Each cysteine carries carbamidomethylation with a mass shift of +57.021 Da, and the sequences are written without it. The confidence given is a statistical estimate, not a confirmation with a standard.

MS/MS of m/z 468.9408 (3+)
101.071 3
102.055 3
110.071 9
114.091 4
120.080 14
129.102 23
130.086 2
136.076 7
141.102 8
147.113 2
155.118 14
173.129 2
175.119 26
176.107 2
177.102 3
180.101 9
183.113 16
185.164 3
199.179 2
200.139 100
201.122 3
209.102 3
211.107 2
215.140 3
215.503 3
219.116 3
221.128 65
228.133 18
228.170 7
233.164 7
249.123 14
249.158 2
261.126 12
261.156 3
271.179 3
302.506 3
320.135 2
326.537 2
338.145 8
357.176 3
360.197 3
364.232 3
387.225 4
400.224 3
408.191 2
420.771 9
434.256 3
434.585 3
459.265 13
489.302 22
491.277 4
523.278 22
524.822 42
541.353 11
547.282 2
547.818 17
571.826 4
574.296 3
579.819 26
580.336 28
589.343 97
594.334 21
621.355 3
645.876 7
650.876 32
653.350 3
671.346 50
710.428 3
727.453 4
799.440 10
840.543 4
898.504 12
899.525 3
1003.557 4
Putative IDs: {"NIEAHLSVPLRR": 0.99}
Precursor mass error: +0.6 ppm
Matched intensity: 48%
Bonds covered: 8 of 11
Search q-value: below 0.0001
Protein match: Apolipophorins (100120378, A0A7M7G5E8)
Organism: Nasonia vitripennis
Measured neutral mass: 1403.801 Da
Peak identities: Imm-E at 102.055; Imm-H at 110.071; int. LS-CO at 173.129; y1 at 175.119; int. LS-H2O at 183.113; a2 at 200.139; int. LS at 201.122; int. AH at 209.102; b2-NH3 at 211.107; b2 at 228.133; y4++ at 271.179; int. EAH-H2O at 320.135; int. EAH at 338.145; b3 at 357.176; y6++ at 364.232; y7++ at 420.771; y8++ at 489.302; y9++ at 524.822; y4 at 541.353; y10-H2O++ at 580.336; y10++ at 589.343; y11++ at 645.876; y6-NH3 at 710.428; y6 at 727.453; y7 at 840.543
Apparently also in the isolation window: TFIM(ox)VKPDGVQR (3+), giving b2 at 249.123; y4 at 459.265; y5 at 574.296; y6 at 671.346; y7 at 799.440; y8 at 898.504

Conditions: Sample from Nasonia vitripennis. Cleaved with trypsin. Analysis was carried out on Q Exactive HF.